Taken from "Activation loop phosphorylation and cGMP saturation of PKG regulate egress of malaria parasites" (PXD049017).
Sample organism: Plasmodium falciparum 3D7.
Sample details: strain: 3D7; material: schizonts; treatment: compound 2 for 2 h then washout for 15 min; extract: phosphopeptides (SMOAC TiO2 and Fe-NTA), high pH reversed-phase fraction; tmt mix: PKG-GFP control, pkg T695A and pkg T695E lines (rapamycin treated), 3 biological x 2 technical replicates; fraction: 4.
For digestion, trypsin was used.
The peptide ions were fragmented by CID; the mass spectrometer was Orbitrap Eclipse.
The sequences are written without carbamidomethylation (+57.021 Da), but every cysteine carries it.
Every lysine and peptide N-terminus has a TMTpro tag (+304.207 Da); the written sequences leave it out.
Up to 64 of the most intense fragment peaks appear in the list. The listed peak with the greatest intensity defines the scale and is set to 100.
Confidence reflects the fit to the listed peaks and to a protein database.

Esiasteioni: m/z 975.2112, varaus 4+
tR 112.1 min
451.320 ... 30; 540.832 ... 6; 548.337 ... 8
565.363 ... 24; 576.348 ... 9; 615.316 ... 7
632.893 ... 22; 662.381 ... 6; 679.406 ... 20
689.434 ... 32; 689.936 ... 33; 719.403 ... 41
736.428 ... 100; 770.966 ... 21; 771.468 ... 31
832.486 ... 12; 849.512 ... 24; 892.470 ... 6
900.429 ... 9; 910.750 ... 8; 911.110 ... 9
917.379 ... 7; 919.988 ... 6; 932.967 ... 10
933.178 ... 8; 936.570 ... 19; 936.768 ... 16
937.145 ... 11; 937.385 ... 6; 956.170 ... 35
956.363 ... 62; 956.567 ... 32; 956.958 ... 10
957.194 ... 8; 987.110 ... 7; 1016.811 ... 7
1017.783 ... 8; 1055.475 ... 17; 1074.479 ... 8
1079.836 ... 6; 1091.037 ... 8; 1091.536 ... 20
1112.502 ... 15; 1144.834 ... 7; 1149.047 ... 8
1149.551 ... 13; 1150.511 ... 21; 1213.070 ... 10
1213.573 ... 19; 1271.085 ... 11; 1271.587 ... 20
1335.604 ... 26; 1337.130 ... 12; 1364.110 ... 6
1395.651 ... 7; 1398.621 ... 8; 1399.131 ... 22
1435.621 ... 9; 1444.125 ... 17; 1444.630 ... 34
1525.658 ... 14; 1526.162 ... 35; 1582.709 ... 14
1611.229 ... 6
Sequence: LKDDALLYS[Phospho]NDDEDEDEGCYLGNNK, 0.75; or LKDDALLY[Phospho]SNDDEDEDEGCYLGNNK, 0.20
The doubt is over which residue is modified.
Measured neutral mass: 3896.816 Da
Fragment ions for the first candidate:
451.320 y1
565.363 y2
679.406 y3
736.428 y4
849.512 y5
615.316 y8^2+
540.832 b4^2+
576.348 b5^2+
632.893 b6^2+
689.434 b7^2+
770.966 b8^2+
1091.037 b13^2+
1213.070 b15^2+
548.337 y2-17
662.381 y3-17
719.403 y4-17
832.486 y5-17
689.936 b7^2+ 13C
771.468 b8^2+ 13C
1091.536 b13^2+ 13C
1213.573 b15^2+ 13C